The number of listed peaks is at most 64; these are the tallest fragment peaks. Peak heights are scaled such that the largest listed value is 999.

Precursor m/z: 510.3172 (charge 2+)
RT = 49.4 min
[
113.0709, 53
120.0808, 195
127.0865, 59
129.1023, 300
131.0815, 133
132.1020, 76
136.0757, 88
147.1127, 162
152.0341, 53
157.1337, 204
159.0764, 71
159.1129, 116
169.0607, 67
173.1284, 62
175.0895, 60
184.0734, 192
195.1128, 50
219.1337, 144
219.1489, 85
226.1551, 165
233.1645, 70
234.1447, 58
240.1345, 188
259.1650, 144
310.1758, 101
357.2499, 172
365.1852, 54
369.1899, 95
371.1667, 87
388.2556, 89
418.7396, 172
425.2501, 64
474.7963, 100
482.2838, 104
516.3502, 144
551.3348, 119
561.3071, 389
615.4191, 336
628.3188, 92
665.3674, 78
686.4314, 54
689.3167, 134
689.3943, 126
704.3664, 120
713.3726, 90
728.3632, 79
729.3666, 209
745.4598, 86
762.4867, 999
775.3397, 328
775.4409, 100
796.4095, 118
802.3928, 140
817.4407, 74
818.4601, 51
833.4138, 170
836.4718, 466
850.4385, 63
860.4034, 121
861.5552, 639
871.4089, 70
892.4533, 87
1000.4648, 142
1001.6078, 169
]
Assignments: y1 +K at 147.1127 | y3 +LQ at 388.2556 | y4 +K at 516.3502 | y5 +V at 615.4191 | y6 +F at 762.4867 | y7 +V at 861.5552 | y8^2 +S at 474.7963 | b2 +AS at 159.0764 | b7 at 745.4598 | y1-18 at 129.1023 | b3-18 at 240.1345 | a2 at 131.0815 | immonium F at 120.0808
Candidates, best first: {"ASVFVKLQK": 0.99}
Modified residues: none | Monoisotopic mass: 1018.6175 Da | Precursor error: +2.3 ppm | Matched intensity: 36% | Bond coverage: 8 of 8 | Order not shown by the fragments: none

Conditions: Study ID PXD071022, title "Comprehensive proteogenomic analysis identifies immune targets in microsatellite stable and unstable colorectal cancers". organism=Homo sapiens. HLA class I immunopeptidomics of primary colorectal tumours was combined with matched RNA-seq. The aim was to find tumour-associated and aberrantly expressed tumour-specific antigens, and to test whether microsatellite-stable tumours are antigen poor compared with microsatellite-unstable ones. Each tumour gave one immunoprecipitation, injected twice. No digest: the peptides were measured without adding a protease. Acquisition instrument: Orbitrap Ascend.